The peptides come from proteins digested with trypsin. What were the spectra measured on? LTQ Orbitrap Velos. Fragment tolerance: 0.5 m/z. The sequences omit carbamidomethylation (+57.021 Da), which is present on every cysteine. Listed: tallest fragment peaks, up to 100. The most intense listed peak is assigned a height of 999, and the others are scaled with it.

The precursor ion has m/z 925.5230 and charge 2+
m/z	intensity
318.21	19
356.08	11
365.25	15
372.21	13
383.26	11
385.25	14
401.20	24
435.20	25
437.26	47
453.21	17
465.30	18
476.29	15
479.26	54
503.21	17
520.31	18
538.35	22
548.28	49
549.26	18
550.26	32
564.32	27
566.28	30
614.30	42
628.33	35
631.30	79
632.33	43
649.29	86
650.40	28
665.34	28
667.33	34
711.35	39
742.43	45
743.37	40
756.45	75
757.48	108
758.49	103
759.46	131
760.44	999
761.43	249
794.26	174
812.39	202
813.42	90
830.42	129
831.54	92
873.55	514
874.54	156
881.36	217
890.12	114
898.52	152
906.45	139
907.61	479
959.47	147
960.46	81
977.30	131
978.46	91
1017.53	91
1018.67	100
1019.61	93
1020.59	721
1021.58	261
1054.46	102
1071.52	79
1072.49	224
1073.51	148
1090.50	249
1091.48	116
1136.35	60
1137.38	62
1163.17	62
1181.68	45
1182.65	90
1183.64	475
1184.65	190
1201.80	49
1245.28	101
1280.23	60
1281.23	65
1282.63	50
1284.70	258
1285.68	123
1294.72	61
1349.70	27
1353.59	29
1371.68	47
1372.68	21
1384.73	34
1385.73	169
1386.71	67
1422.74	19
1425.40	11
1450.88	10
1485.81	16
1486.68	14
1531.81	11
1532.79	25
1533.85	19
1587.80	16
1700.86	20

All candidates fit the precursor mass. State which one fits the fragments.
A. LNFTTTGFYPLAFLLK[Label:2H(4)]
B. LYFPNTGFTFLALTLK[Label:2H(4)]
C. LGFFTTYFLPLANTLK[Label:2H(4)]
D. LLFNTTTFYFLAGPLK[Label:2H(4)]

C, which is LGFFTTYFLPLANTLK[Label:2H(4)].

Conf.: 99%
Fragment ions: y3 at 365.25, y4 at 479.26, a5 at 538.35, b5-H2O at 548.28, b5-H2O isotope at 549.26, y5 at 550.26, b5 at 566.28, b6-H2O at 649.29, b6-H2O isotope at 650.40, b6 at 667.33, y7-H2O at 742.43, y7 at 760.44, y7 isotope at 761.43, b7-H2O at 812.39, b7-H2O isotope at 813.42, b7 at 830.42, y8 at 873.55, y8 isotope at 874.54, b8-H2O at 959.47, b8-H2O isotope at 960.46, b8 at 977.30, b8 isotope at 978.46, y9 at 1020.59, y9 isotope at 1021.58, b9-H2O at 1072.49, b9-H2O isotope at 1073.51, b9 at 1090.50, b9 isotope at 1091.48, y10 at 1183.64, y10 isotope at 1184.65, b11-H2O at 1282.63, y11 at 1284.70, y11 isotope at 1285.68, b12-H2O at 1353.59, b12 at 1371.68, b12 isotope at 1372.68, y12 at 1385.73, y12 isotope at 1386.71, b13 at 1485.81, b13 isotope at 1486.68, y13 at 1532.79, y13 isotope at 1533.85